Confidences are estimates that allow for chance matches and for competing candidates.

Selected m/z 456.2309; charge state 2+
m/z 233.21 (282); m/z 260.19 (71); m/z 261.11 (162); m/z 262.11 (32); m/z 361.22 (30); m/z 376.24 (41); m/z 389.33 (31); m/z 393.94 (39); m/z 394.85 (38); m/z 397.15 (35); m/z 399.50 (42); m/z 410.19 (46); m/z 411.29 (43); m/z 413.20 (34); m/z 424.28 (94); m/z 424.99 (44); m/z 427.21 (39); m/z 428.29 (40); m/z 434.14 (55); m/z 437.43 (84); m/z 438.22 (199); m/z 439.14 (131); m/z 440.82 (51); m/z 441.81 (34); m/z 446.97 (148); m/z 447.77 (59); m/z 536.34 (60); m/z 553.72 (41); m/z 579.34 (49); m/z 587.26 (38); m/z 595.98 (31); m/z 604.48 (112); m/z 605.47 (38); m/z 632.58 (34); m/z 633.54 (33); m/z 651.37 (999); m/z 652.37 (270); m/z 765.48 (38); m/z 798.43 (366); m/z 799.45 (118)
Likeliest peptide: IFDM(ox)ELK
ID confidence: 99%
Molecular formula: C41H66N8O13S
Error: +0.3 ppm
Backbone bonds with an ion: 6 of 6
Measured neutral mass: 910.447 Da
Stretches of unproven order: none
Fragment matches: 651.37 [y5+]; 798.43 [y6+]; 233.21 [a2+]; 652.37 [b5+]; 261.11 [b2+]; 799.45 [y6+ M+1]; 260.19 [y2+]; 536.34 [y4+]; 376.24 [b3+]; 765.48 [b6+]; 389.33 [y3+]

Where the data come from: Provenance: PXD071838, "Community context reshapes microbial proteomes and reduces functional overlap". Pellets sonicated, supernatant proteins enriched with StrataClean beads; SDS-PAGE lanes cut and in-gel digested (pairwise pellets: S-Trap plus basic pH RP fractionation). C18 nanoLC 100 min gradient, CID on LTQ Orbitrap, Orbitrap Velos Pro or Orbitrap Elite. Proteolytic enzyme: trypsin. Note that fragmentation was by CID. Fragment m/z values are accurate only to about 0.5.